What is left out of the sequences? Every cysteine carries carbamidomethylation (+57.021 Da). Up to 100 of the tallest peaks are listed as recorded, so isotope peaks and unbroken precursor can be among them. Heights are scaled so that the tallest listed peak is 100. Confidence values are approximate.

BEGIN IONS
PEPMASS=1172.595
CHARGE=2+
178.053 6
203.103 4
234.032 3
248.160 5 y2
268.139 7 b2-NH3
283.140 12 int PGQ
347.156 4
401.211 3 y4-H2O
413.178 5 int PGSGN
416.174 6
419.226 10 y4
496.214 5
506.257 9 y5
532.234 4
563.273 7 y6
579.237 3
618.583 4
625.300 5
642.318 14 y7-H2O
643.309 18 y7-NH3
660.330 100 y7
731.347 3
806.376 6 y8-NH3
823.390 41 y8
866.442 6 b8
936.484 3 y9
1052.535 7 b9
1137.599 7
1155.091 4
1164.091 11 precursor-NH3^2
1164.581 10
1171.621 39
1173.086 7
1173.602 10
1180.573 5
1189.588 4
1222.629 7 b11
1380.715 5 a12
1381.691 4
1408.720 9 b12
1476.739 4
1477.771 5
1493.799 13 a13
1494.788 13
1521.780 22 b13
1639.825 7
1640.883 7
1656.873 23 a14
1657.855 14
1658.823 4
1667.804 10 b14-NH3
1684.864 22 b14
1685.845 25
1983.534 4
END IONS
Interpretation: QRPGQGLEWIGWIYPGSGNTK (99%)
Modifications: none; Matched intensity: 63%

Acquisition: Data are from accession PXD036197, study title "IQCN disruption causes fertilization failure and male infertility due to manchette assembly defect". The sample originates from Mus musculus. Experimental condition: strain: C57BL/6J; material: testis; time: 8 weeks of age; extract: calmodulin immunoprecipitation eluate. Digest: trypsin. Source instrument: Q Exactive HF. Fragment m/z values are singly charged equivalents where a charge could be assigned, and as recorded otherwise.